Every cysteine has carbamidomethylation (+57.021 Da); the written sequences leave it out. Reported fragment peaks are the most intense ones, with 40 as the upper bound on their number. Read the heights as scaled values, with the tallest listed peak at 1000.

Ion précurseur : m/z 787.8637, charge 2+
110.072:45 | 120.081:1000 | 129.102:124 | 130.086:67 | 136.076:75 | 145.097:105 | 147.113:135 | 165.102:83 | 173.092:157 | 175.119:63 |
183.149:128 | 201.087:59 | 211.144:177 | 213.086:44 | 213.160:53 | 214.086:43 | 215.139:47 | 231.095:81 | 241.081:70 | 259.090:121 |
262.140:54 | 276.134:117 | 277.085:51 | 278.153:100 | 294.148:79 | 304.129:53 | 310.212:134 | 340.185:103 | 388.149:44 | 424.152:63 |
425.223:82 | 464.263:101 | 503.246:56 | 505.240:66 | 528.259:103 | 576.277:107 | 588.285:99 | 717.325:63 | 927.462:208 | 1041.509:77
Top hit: EEFQNPLEYFMK, almost certain
Elemental formula: C73H103N15O22S; Calculated mass: 1573.7123 Da; Error: +0.4 ppm; Order taken from the database: F3-Q4, P6-L7
Annotated peaks:
110.072:45 <?> | 120.081:1000 <Imm-F> | 129.102:124 <y1-H2O> | 130.086:67 <y1-NH3> | 136.076:75 <Imm-Y> | 145.097:105 <?> | 147.113:135 <y1> | 165.102:83 <?> | 173.092:157 <?> | 175.119:63 <?> |
183.149:128 <int. PL-CO> | 201.087:59 <?> | 211.144:177 <int. PL> | 213.086:44 <?> | 213.160:53 <?> | 214.086:43 <?> | 215.139:47 <?> | 231.095:81 <a2> | 241.081:70 <b2-H2O> | 259.090:121 <b2> |
262.140:54 <?> | 276.134:117 <int. FQ> | 277.085:51 <?> | 278.153:100 <y2> | 294.148:79 <?> | 304.129:53 <?> | 310.212:134 <?> | 340.185:103 <int. PLE> | 388.149:44 <b3-H2O> | 424.152:63 <?> |
425.223:82 <y3> | 464.263:101 <?> | 503.246:56 <int. PLEY> | 505.240:66 <?> | 528.259:103 <?> | 576.277:107 <y9-H2O^2+> | 588.285:99 <y4> | 717.325:63 <y5> | 927.462:208 <y7> | 1041.509:77 <y8>

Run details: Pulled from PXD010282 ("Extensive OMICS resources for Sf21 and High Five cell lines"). Organisms in this study: Spodoptera frugiperda and Trichoplusia ni. Proteins were digested with trypsin. Peaks come from MaxQuant's processed lists, in which most multiply charged fragments are given as 1+.